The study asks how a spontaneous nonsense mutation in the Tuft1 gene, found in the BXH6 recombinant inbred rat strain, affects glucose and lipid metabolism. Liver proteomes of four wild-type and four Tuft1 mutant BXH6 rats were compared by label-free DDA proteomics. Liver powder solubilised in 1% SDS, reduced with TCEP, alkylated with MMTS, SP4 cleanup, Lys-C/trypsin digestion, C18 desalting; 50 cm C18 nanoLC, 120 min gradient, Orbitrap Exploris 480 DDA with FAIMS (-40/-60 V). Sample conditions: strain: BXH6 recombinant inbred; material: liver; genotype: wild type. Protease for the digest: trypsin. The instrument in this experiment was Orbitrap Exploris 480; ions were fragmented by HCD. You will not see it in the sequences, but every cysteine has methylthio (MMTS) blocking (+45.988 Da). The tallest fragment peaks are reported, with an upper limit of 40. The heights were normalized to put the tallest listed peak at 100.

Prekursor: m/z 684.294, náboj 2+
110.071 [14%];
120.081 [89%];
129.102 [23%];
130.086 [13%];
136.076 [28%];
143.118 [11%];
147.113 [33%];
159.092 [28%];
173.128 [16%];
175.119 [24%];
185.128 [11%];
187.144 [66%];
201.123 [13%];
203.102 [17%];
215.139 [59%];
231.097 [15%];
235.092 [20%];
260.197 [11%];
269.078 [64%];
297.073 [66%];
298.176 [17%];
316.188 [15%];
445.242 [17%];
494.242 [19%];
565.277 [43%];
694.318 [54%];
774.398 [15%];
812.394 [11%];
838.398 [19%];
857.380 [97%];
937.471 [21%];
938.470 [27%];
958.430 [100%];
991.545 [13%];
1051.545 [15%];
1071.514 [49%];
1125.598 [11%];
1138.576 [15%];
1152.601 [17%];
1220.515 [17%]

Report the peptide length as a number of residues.
Peptide length = 11 residues.

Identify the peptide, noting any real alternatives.
#1 FCLTYEASMTR, 0.99

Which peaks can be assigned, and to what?
ion	m/z
imm. F	120.08
imm. Y	136.08
y1	175.12
int LT-CO	187.14
int LT	215.14
a2	269.08
b2	297.07
y4	494.24
y5	565.28
y6	694.32
y7	857.38
y8	958.43
y9	1071.51
y10	1220.52

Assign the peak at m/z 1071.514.
The annotation at m/z 1071.514 is y9, which stands for the last 9 residues (LTYEASMTR), charge 1+.

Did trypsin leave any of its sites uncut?
None present.